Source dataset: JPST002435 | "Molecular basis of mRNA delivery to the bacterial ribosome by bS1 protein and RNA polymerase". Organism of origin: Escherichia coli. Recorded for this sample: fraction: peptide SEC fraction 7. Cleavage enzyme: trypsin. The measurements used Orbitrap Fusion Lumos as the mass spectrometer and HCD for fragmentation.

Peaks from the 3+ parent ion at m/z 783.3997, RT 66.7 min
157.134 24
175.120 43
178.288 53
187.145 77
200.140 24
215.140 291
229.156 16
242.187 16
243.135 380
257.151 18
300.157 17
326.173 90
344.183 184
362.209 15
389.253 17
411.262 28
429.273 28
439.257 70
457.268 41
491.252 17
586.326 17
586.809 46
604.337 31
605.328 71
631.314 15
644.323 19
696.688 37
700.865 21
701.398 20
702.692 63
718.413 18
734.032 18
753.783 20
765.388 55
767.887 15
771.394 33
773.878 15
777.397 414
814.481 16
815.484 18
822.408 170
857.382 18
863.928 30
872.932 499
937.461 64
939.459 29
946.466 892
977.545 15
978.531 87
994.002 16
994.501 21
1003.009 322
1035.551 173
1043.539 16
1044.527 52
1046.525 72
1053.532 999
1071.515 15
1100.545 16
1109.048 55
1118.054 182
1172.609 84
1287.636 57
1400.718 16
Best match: no confident match
Neutral mass: 2347.177 Da